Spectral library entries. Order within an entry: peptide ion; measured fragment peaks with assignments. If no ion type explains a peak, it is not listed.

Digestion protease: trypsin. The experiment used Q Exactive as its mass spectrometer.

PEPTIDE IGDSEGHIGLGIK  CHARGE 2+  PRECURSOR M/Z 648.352
{129.102, 100} "y1-18"
{130.086, 48} "y1-17"
{143.118, 22} "a2"
{147.113, 66} "y1"
{159.076, 10} "internal EG-28"
{171.113, 29} "b2"
{187.071, 11} "internal EG"
{189.087, 9} "internal SE-28"
{195.087, 9} "internal GH"
{199.072, 10} "internal SE-18"
{203.066, 9} "internal DS"
{217.081, 15} "internal SE"
{228.134, 10} "internal GLG"
{258.143, 8} "a3"
{260.088, 13} "internal GDS"
{260.197, 11} "y2"
{286.140, 17} "b3"
{317.218, 28} "y3"
{341.220, 11} "internal IGLG"
{397.747, 11} "y8^2"
{411.161, 9} "internal SEGH"
{430.303, 11} "y4"
{487.324, 69} "y5"
{505.786, 17} "y10^2"
{563.294, 9} "y11^2"
{591.809, 23} "y12^2"
{600.409, 46} "y6"
{668.298, 25} "a7"
{678.279, 10} "b7-18"
{696.295, 42} "b7"
{737.469, 20} "y7"
{781.382, 10} "a8"
{794.489, 50} "y8"
{809.380, 14} "b8"
{866.400, 23} "b9"
{1010.571, 16} "y10"
{1036.505, 21} "b11"
{1125.591, 9} "y11"
{1182.614, 26} "y12"
Chance of being right: 0.99